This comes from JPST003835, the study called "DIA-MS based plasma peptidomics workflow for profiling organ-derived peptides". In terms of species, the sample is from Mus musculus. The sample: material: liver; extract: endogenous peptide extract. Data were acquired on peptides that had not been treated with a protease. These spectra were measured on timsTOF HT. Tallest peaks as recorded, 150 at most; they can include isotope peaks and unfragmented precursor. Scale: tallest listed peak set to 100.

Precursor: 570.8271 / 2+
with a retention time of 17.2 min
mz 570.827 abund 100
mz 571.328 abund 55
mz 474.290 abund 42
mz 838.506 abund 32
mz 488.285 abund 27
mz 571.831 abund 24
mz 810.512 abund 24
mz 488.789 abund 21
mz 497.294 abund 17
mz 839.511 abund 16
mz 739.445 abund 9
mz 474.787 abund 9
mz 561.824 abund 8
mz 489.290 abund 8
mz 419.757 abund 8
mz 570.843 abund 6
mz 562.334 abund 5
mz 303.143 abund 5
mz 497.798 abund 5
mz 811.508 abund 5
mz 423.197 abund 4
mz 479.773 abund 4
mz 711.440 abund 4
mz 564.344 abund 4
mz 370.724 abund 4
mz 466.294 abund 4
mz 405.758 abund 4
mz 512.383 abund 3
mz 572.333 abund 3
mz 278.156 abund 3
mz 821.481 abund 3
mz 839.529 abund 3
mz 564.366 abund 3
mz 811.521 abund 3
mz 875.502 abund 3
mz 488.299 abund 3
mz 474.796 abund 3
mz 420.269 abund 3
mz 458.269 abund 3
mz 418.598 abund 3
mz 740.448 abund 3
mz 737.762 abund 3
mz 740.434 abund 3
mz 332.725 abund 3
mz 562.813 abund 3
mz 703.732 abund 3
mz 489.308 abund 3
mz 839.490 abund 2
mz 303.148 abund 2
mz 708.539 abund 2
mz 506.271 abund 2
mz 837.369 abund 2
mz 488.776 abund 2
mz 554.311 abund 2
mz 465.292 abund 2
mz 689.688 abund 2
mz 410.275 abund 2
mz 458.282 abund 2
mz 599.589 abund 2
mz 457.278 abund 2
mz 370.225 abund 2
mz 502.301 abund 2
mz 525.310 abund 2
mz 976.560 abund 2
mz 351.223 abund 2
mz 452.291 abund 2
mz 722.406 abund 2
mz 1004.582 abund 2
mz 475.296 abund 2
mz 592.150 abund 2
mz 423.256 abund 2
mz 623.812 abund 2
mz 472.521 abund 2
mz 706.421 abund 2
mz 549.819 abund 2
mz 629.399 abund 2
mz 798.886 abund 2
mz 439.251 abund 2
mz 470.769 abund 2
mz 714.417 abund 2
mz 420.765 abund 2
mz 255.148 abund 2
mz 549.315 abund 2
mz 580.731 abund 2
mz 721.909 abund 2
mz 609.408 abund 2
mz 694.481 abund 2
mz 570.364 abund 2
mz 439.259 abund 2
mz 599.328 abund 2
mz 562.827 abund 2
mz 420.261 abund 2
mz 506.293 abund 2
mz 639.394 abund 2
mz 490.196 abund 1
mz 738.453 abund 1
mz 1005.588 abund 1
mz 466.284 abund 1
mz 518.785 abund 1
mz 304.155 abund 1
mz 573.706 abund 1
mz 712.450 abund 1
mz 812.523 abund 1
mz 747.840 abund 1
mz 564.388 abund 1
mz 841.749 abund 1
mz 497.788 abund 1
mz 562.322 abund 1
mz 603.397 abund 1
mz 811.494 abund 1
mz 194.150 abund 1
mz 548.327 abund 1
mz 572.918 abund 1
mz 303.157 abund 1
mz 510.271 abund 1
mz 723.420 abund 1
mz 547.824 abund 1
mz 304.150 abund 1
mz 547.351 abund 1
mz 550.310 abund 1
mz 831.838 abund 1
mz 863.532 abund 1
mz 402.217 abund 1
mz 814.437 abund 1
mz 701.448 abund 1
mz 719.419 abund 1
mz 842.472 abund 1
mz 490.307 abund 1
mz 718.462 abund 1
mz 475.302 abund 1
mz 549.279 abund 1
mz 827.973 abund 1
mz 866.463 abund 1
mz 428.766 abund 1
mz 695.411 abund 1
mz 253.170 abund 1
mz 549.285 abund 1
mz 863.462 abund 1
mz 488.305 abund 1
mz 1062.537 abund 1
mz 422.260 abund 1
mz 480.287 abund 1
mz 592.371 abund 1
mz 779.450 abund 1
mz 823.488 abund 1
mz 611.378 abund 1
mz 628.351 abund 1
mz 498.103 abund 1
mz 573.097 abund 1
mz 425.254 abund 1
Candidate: HKRGLFVHF
Posterior probability: 98%
Calculated mass: 1139.6352 Da | Bonds covered: 7 of 8 | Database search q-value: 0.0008 | Source protein: Amine oxidase [flavin-containing] B (Maob, Q8BW75) | Residues: 512-520 | Species: Mus musculus | Precursor neutral mass: 1139.640 Da | Residues whose order the peaks leave open: G4-L5
What each peak is: 303.143 -> y2, 304.150 -> y2 isotope, 370.225 -> b6++, 402.217 -> y3, 419.757 -> b7++, 420.261 -> b7++ isotope, 422.260 -> b3, 479.773 -> b8-NH3++, 488.285 -> b8++, 497.294 -> internal LFVH, 502.301 -> y8++, 549.285 -> y4, 561.824 -> prec-H2O++, 562.322 -> prec-H2O++ isotope, 562.827 -> prec-H2O++ 2nd isotope, 570.827 -> prec++, 571.328 -> prec++ isotope, 571.831 -> prec++ 2nd isotope, 572.333 -> prec++ 3rd isotope, 592.371 -> b5, 722.406 -> b6-NH3, 739.445 -> b6, 740.448 -> b6 isotope, 810.512 -> a7, 811.508 -> a7 isotope, 811.521 -> a7 isotope, 812.523 -> a7 2nd isotope, 821.481 -> b7-NH3, 838.506 -> b7, 839.511 -> b7 isotope, 875.502 -> y7